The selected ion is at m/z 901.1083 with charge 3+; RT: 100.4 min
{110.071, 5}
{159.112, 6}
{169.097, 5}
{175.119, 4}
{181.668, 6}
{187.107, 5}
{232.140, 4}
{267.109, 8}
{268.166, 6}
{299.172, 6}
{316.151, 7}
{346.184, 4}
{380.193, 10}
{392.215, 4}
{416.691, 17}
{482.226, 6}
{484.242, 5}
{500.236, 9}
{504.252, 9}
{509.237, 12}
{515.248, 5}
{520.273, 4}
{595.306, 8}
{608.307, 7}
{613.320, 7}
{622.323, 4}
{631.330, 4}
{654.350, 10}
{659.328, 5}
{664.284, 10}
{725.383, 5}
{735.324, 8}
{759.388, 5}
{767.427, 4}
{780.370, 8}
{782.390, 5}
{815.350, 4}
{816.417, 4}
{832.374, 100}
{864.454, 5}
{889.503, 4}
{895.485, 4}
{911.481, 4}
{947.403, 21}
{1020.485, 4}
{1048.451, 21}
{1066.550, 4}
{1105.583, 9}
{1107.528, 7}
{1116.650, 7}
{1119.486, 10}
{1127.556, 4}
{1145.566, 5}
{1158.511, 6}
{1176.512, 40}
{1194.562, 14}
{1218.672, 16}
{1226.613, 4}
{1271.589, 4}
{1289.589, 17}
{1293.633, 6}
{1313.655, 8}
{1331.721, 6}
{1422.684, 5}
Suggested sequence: SVETTLQGLTDPAVLGATDPAC(cam)SANGR
Est. probability: 99%
PTMs: carbamidomethylation on C22; Elemental formula: C111H185N33O43S; Precursor error: +0.2 ppm; Bonds covered: 19 of 26; Precursor neutral mass: 2700.303 Da; Order taken from the database: S1-V2, T4-L6, L9-D11, P12-A13, S23-A24
Labelled peaks: 832.37 [y8]; 1176.51 [y12]; 947.40 [y9]; 1048.45 [y10]; 416.69 [y8++]; 1289.59 [y13]; 1119.49 [y11]; 664.28 [y6]; 500.24 [b5-H2O]; 504.25 [y5]; 1313.66 [b13]; 735.32 [y7]; 316.15 [b3]; 613.32 [b6-H2O]; 1158.51 [y12-H2O]; 299.17 [int(LQG)]; 159.11 [a2]; 268.17 [int(PAV)]; 187.11 [b2]; 759.39 [b7]; 1145.57 [b11]; 169.10 [b2-H2O]; 1127.56 [b11-H2O]; 911.48 [b9-H2O]; 175.12 [y1]; 1271.59 [y13-H2O]; 815.35 [y8-NH3]; 631.33 [b6]; 816.42 [b8]; 346.18 [y3]; 232.14 [y2]

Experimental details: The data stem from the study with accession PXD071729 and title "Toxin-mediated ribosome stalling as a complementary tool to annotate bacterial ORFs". The biological material was derived from Mycobacterium tuberculosis H37Rv. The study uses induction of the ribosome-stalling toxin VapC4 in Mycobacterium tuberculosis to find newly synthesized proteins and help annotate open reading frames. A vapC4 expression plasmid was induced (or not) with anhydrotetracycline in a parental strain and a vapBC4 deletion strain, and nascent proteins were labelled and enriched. Proteins were subjected to digestion with trypsin. Measurements were performed with Orbitrap Eclipse as the instrument.